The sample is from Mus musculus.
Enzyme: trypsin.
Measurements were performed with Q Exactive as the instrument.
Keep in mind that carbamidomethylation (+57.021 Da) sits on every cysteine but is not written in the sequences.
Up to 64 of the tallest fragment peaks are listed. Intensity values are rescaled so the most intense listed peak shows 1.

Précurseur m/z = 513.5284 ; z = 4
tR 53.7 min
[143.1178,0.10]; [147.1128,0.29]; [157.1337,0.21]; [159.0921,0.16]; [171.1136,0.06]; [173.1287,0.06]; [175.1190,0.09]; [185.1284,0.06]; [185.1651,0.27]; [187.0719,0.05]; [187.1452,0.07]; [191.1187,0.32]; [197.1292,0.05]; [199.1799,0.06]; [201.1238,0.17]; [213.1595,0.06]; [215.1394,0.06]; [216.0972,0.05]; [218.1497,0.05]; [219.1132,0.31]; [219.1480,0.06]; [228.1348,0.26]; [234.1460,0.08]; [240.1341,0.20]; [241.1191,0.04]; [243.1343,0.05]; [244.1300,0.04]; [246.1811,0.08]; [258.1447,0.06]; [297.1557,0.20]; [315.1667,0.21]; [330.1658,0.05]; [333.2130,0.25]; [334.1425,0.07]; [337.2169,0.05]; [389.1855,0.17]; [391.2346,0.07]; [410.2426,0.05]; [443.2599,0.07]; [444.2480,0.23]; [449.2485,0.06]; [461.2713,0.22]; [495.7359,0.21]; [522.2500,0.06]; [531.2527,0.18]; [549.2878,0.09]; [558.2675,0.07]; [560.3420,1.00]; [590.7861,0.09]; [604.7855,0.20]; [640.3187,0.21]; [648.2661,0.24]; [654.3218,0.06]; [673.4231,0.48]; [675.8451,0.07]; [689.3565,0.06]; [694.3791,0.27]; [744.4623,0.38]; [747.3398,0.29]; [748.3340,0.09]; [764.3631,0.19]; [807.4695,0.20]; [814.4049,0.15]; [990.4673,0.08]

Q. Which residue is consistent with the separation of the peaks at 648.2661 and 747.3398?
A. Spacing 99.0737 -> valine (V), residue mass 99.0684.

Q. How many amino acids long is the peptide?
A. The peptide has 19 residues.

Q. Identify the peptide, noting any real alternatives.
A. KEMSGDVKDAFVAIVQSVK (prob. 0.99)

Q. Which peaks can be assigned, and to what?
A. 143.1178 [internal-VA-CO]; 147.1128 [y1]; 157.1337 [internal-AI-CO]; 171.1136 [internal-VA]; 185.1284 [internal-AI]; 185.1651 [internal-IV-CO]; 187.0719 [internal-DA]; 191.1187 [internal-AF-CO]; 213.1595 [internal-IV]; 216.0972 [internal-QS]; 219.1132 [internal-AF]; 228.1348 [internal-VQ]; 240.1341 [b2-H2O]; 241.1191 [b2-NH3]; 244.1300 [internal-KD]; 246.1811 [y2]; 258.1447 [b2]; 315.1667 [internal-KDA]; 333.2130 [y3]; 334.1425 [internal-DAF]; 337.2169 [y6^2]; 389.1855 [b3]; 443.2599 [y4-H2O]; 444.2480 [y4-NH3]; 461.2713 [y4]; 495.7359 [b9^2]; 522.2500 [b10-H2O^2]; 531.2527 [b10^2]; 560.3420 [y5]; 604.7855 [b11^2]; 648.2661 [b6]; 654.3218 [b12^2]; 673.4231 [y6]; 744.4623 [y7]; 747.3398 [b7]; 990.4673 [b9]